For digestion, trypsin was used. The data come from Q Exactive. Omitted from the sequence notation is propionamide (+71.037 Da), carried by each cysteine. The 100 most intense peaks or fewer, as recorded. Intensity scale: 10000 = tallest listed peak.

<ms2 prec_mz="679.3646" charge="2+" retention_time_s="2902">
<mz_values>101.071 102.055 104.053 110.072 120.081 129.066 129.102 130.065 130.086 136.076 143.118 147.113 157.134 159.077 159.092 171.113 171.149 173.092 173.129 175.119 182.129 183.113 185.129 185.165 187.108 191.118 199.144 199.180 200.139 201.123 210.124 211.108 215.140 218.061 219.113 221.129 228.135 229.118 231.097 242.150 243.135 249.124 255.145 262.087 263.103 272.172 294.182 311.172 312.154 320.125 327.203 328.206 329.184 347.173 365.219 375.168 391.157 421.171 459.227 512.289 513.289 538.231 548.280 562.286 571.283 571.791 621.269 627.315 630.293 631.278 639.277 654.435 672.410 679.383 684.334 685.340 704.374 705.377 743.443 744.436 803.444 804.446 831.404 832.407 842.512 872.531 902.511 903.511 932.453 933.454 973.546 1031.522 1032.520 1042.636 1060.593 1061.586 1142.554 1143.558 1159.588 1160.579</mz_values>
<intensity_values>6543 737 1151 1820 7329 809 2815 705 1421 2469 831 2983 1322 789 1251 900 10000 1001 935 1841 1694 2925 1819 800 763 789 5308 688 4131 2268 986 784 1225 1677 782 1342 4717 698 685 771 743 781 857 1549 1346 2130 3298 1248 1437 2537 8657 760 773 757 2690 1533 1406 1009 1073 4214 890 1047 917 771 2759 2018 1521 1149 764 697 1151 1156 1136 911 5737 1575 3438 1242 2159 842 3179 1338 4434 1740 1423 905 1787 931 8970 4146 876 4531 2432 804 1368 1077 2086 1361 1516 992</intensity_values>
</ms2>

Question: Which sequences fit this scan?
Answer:
1) VVQVTFGDFAFK	0.99

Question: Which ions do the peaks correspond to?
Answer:
147.113  y1
294.182  y2
365.219  y3
512.289  y4
627.315  y5
684.334  y6
831.404  y7
932.453  y8
1031.522  y9
1159.588  y10
199.144  b2
327.203  b3
129.102  y1-H2O
130.086  y1-NH3
1142.554  y10-NH3
571.283  y10-H2O 2+
171.149  a2
173.129  internal VT-CO
183.113  internal VT-H2O
191.118  internal FA-CO
200.139  internal VQ-CO
201.123  internal VT
219.113  internal FA
221.129  internal TF-CO
228.135  internal VQ
249.124  internal TF
263.103  internal DF
311.172  internal QVT-H2O
320.125  internal FGD
329.184  internal QVT
421.171  internal TFGD
101.071  immonium Q
120.081  immonium F
328.206  b3 iso1
513.289  y4 iso1
685.340  y6 iso1
832.407  y7 iso1
933.454  y8 iso1
1032.520  y9 iso1
1143.558  y10-NH3 iso1

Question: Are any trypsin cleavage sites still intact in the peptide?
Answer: There are none.

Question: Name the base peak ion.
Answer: The ion observed at m/z 171.149 is a2. It represents the first 2 residues (VV), charge 1+, minus CO.

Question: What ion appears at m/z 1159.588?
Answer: Peak at m/z 1159.588, assigned y10: the last 10 residues (QVTFGDFAFK), charge 1+.

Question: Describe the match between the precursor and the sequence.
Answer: The mass error is +5.0 ppm, as the calculated m/z is 679.3612.